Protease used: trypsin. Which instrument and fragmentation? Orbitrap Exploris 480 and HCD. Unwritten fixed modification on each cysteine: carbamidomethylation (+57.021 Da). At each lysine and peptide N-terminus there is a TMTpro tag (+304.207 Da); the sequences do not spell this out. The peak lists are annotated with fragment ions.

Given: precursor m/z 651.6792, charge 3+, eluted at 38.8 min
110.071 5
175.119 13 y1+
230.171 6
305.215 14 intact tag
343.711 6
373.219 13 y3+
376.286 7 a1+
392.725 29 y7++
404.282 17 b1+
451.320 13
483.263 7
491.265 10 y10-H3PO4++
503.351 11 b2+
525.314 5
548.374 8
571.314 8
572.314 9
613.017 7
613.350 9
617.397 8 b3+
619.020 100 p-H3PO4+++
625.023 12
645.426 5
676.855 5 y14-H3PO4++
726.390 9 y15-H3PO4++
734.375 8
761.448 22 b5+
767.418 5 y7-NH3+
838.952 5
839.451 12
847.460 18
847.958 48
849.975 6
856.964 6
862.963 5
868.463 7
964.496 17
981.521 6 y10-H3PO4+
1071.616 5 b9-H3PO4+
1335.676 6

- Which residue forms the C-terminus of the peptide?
  R = arginine.

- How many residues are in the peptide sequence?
  It has 16 residues.

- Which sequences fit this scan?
  VVNSGLGAS[+79.9663]PASRPTR (99%)

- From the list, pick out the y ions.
  y1, y3 and y7.

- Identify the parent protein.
  Epithelial-stromal interaction protein 1 (EPSTI1, Q96J88), residues 7 to 22.

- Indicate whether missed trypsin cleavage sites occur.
  No, none.

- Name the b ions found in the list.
  b1, b2, b3 and b5.